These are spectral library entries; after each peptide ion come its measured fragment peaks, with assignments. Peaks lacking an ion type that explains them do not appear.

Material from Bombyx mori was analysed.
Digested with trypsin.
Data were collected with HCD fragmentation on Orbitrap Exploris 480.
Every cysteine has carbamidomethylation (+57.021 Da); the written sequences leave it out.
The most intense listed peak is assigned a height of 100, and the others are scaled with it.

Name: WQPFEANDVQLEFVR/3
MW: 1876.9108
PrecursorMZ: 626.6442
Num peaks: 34
158.093 7 y1-NH3
159.092 72 immonium W
175.120 49 y1
186.088 7 AN internal
215.140 10 LE-CO internal
217.134 27 PF-CO internal
228.135 6 VQ internal
230.078 14 ND internal
243.135 9 LE internal
245.129 22 PF internal
249.125 7 FE-CO internal
257.162 7 y2-NH3
274.189 8 y2
277.120 8 FE internal
298.119 27 b2-NH3
301.116 8 AND internal
315.146 32 b2
374.171 27 PFE internal
387.221 12 y6-H2O++
421.257 28 y3
445.208 12 PFEA internal
550.301 42 y4
559.263 11 b4
663.385 65 y5
674.279 47 PFEAND internal
688.312 12 b5
759.348 10 b6
774.422 29 y6-NH3
791.444 100 y6
988.414 10 b8
1005.542 10 y8
1119.587 7 y9
1190.623 7 y10
1319.664 9 y11
P(correct): 0.99